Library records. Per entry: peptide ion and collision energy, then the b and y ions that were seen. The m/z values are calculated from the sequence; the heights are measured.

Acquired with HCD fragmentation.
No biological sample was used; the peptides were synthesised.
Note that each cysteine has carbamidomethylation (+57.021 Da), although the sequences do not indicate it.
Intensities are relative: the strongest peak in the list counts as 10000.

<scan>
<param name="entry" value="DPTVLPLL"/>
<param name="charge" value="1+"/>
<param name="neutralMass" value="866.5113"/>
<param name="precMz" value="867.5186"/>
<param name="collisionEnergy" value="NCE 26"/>
<mz>213.087 245.186 314.135 342.239 413.203 455.323 526.287 554.391 623.340 655.439 736.424 752.492</mz>
<intensity>70 165 813 4014 5098 3191 10000 96 497 14 504 27</intensity>
<ion>"b2" "y2" "b3" "y3" "b4" "y4" "b5" "y5" "b6" "y6" "b7" "y7"</ion>
</scan>

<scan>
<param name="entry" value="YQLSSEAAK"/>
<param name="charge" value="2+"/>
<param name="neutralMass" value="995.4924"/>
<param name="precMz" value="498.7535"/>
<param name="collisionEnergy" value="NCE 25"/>
<mz>147.113 218.150 289.187 292.129 296.650 353.193 405.213 417.222 418.230 492.245 505.262 579.277 592.294 705.378 708.320 779.357 833.436 850.394</mz>
<intensity>238 231 341 7935 66 38 871 606 126 84 524 7 3320 10000 22 38 579 21</intensity>
<ion>"y1" "y2" "y3" "b2" "y6++" "y7++" "b3" "y8++" "y4" "b4" "y5" "b5" "y6" "y7" "b6" "b7" "y8" "b8"</ion>
</scan>

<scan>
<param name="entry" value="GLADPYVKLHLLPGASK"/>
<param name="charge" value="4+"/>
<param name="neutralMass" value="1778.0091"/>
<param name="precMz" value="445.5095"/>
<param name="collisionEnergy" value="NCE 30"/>
<mz>147.113 171.113 230.132 234.145 242.150 305.182 362.203 411.745 459.256 468.287 474.954 513.296 532.335 536.975 547.803 572.340 581.869 663.401 685.424 711.927 769.440 822.483 935.567 1063.662 1162.731</mz>
<intensity>945 1951 874 594 193 243 514 450 4858 264 10000 721 952 292 165 1326 1895 2250 689 3384 154 530 321 150 101</intensity>
<ion>"y1" "b2" "y5++" "y2" "b3" "y3" "y4" "y8++" "y5" "y9++" "y13+++" "y14+++" "y10++" "y15+++" "b10++" "y6" "y11++" "y12++" "y7" "y13++" "y14++" "y8" "y9" "y10" "y11"</ion>
</scan>

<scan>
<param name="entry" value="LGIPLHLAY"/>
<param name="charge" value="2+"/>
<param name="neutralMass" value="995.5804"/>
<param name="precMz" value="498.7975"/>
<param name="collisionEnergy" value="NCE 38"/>
<mz>171.113 182.081 253.118 284.197 316.200 357.203 366.202 381.250 494.334 503.261 616.345 631.393 713.398 744.477 815.514 826.482 883.504</mz>
<intensity>7178 7002 2411 920 311 2466 482 565 135 10000 1429 3037 9297 206 125 387 641</intensity>
<ion>"b2" "y1" "y2" "b3" "b6++" "y6++" "y3" "b4" "b5" "y4" "y5" "b6" "y6" "b7" "b8" "y7" "y8"</ion>
</scan>

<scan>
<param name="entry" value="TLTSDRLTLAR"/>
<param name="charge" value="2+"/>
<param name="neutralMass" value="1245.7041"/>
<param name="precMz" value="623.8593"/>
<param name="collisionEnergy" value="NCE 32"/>
<mz>175.119 215.139 246.156 316.187 359.240 365.240 422.754 444.743 460.288 466.270 501.285 516.793 573.372 674.347 888.479 1072.600</mz>
<intensity>9707 4221 734 735 403 10000 778 415 1201 500 1630 1439 1963 981 993 2964</intensity>
<ion>"y1" "b2" "y2" "b3" "y3" "y6++" "y7++" "b8++" "y4" "y8++" "b9++" "y9++" "y5" "b6" "b8" "b10"</ion>
</scan>

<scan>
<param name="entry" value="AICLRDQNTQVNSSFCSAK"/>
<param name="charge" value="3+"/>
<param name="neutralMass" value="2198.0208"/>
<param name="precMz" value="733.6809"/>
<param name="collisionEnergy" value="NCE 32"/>
<mz>147.113 185.128 218.150 305.182 345.159 465.213 486.240 500.232 536.764 600.793 612.281 614.344 699.313 707.349 729.371 786.345 857.430 871.400 900.388 927.942 971.473 991.446 999.456 1007.957 1072.520 1127.515 1200.579 1228.563 1299.647</mz>
<intensity>1383 2576 1064 2343 2112 3208 790 327 1971 403 2230 1045 2910 204 1293 5166 2189 1118 10000 942 3550 585 7915 2688 2063 1003 2280 335 435</intensity>
<ion>"y1" "b2" "y2" "y3" "b3" "y4" "b8++" "y9++" "b9++" "b10++" "y5" "b5" "y6" "b12++" "b6" "y7" "b7" "y15++" "y8" "y16++" "b8" "b17++" "y9" "y17++" "b9" "y10" "b10" "y11" "b11"</ion>
</scan>

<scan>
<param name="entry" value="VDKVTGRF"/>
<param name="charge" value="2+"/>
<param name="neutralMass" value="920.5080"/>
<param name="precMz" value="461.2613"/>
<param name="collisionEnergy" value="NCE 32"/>
<mz>166.086 215.103 290.166 322.187 343.198 354.214 378.722 379.209 411.727 442.266 480.257 543.314 579.325 707.420 822.447</mz>
<intensity>100 785 17 77 1193 4214 332 1318 3359 1377 10000 110 8677 2128 1555</intensity>
<ion>"y1" "b2" "y5++" "y2" "b3" "y6++" "b7++" "y3" "y7++" "b4" "y4" "b5" "y5" "y6" "y7"</ion>
</scan>

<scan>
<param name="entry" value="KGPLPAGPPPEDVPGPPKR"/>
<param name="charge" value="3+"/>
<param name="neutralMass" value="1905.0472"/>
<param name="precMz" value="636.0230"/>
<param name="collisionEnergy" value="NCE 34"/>
<mz>175.119 186.124 249.163 277.674 311.190 326.200 359.716 375.735 396.261 400.267 408.242 497.319 554.341 564.350 578.803 594.822 621.372 643.349 651.394 718.425 750.462 865.489 994.532 1091.584 1156.600 1188.637 1255.668</mz>
<intensity>4468 224 1381 558 401 4856 712 339 1040 481 815 1554 2017 439 333 476 6587 399 10000 1149 762 770 471 1509 2108 385 525</intensity>
<ion>"y1" "b2" "y4++" "y5++" "b7++" "y6++" "b8++" "y7++" "b4" "y3" "b9++" "y4" "y5" "b6" "b12++" "y11++" "b7" "y12++" "y6" "b8" "y7" "y8" "y9" "y10" "b12" "y11" "b13"</ion>
</scan>

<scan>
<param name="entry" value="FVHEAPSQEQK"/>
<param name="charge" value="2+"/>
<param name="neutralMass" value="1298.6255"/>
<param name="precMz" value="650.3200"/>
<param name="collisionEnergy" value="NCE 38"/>
<mz>147.113 247.144 275.171 384.203 513.238 513.246 527.252 532.273 584.283 619.305 716.357 787.394 916.437 1053.496</mz>
<intensity>6191 1003 2238 8232 5156 5156 4189 1273 5190 2032 10000 8037 3892 2162</intensity>
<ion>"y1" "b2" "y2" "b3" "b9++" "b4" "y9++" "y4" "b5" "y5" "y6" "y7" "y8" "y9"</ion>
</scan>

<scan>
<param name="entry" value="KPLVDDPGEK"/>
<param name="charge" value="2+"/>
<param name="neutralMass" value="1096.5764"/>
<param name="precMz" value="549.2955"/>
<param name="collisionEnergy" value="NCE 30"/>
<mz>147.113 226.155 276.155 333.177 339.239 383.211 430.230 438.307 476.243 485.248 545.257 553.334 660.284 668.361 759.352 765.414 822.436 872.436 951.478 969.489</mz>
<intensity>410 465 207 239 247 10 10000 313 16 1068 273 239 400 5371 702 16 159 844 333 1887</intensity>
<ion>"y1" "b2" "y2" "y3" "b3" "b7++" "y4" "b4" "b9++" "y9++" "y5" "b5" "y6" "b6" "y7" "b7" "b8" "y8" "b9" "y9"</ion>
</scan>

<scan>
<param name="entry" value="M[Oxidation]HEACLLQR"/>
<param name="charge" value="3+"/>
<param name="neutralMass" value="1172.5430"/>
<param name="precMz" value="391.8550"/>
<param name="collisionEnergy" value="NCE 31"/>
<mz>175.119 285.102 303.178 414.144 416.262 485.181 529.346 645.212</mz>
<intensity>6743 2844 5737 2673 10000 3650 2883 2559</intensity>
<ion>"y1" "b2" "y2" "b3" "y3" "b4" "y4" "b5"</ion>
</scan>

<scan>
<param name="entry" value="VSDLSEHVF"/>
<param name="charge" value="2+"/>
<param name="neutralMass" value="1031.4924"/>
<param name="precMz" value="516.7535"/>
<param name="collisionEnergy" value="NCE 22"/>
<mz>166.086 187.108 302.135 402.214 415.219 467.219 531.256 618.288 731.372 768.352 846.399 867.421 933.431</mz>
<intensity>6641 5625 2700 559 884 468 882 5664 2413 1250 10000 2279 8296</intensity>
<ion>"y1" "b2" "b3" "y3" "b4" "y8++" "y4" "y5" "y6" "b7" "y7" "b8" "y8"</ion>
</scan>